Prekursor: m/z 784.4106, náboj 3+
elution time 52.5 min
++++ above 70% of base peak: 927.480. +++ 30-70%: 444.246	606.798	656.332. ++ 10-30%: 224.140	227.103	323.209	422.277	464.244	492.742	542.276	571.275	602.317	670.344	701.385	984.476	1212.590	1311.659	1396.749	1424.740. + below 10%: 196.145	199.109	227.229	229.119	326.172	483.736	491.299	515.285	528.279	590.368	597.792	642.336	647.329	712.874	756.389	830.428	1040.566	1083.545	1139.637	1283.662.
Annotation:
mz,ion
444.25,y4
515.29,y5
602.32,y6
701.39,y7
830.43,y8
927.48,y9
464.24,y9++
1040.57,y10
1139.64,y11
984.48,b9
492.74,b9++
1083.55,b10
542.28,b10++
1212.59,b11
606.80,b11++
1311.66,b12
656.33,b12++
1424.74,b13
712.87,b13++
483.74,b9-H2O++
597.79,b11-H2O++
647.33,b12-H2O++
1283.66,a12
1396.75,a13
199.11,PE-CO internal
227.10,PE internal
229.12,VE internal
326.17,PEV internal
Top candidate: KRPEEEGSAVEVIPEVSAPAEK, 90%
Modified residues: none
Formula: C101H167N27O37
Monoisotopic mass: 2350.2016 Da
Precursor error: +3.5 ppm
Precursor neutral mass: 2350.210 Da
Stretches of unproven order: K1-A9, P19-K22

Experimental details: This one is from Danio rerio. Proteins were digested with trypsin. Spectra were acquired by HCD fragmentation.